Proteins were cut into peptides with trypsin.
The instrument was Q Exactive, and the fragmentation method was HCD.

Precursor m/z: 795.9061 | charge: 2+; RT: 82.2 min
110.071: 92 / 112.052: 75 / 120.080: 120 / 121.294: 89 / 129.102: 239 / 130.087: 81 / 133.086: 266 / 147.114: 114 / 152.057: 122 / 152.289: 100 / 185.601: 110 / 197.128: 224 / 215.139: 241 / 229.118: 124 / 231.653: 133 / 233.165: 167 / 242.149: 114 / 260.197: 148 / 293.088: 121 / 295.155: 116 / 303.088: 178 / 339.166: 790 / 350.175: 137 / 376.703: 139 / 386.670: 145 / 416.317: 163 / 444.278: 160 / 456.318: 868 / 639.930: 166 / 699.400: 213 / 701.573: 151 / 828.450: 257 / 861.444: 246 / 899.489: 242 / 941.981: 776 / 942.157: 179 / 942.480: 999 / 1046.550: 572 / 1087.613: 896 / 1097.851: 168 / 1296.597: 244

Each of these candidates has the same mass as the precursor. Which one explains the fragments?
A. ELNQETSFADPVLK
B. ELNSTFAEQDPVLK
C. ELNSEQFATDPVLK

B fits best. Matched ions (b and y): 3 for A, 7 for B and 3 for C.

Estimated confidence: 99%
Peak labels:
456.318: y4
339.166: b3-H2O
1046.550: y9
828.450: y7
899.489: y8
215.139: a2
129.102: y1-H2O
699.400: y6
260.197: y2
120.080: imm. F
147.114: y1
130.087: y1-NH3